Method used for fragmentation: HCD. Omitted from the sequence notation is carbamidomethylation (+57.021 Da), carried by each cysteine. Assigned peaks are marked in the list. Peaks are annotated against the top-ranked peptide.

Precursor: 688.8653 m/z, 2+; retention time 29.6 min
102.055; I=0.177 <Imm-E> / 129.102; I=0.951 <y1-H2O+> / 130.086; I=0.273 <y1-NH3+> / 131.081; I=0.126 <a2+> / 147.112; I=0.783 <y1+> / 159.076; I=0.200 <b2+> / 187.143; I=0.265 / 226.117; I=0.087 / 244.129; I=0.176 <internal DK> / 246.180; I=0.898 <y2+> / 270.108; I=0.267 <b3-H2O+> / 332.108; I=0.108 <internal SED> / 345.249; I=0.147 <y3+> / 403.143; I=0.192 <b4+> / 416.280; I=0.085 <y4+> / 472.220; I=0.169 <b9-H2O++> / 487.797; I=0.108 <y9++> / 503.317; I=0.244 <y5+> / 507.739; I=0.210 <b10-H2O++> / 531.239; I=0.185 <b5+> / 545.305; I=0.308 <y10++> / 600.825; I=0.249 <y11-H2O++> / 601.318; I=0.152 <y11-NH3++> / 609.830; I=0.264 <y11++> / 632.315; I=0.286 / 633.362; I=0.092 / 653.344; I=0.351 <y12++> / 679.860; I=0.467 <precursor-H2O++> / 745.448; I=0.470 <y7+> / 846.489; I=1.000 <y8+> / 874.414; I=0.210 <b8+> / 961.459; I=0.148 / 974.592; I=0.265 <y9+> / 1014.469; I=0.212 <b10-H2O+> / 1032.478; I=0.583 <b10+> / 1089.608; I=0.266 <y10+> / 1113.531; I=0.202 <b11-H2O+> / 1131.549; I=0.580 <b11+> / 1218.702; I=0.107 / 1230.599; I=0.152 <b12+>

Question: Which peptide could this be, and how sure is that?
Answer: ASEDKTLESAVVK 99%

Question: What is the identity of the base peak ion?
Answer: The annotation at m/z 846.489 is y8+, which stands for the last 8 residues (TLESAVVK), charge 1+.

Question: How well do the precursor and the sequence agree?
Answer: Theoretical m/z = 688.8670, thus error = -2.5 ppm.

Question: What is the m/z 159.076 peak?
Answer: m/z 159.076 is identified as b2+, representing the first 2 residues (AS), charge 1+.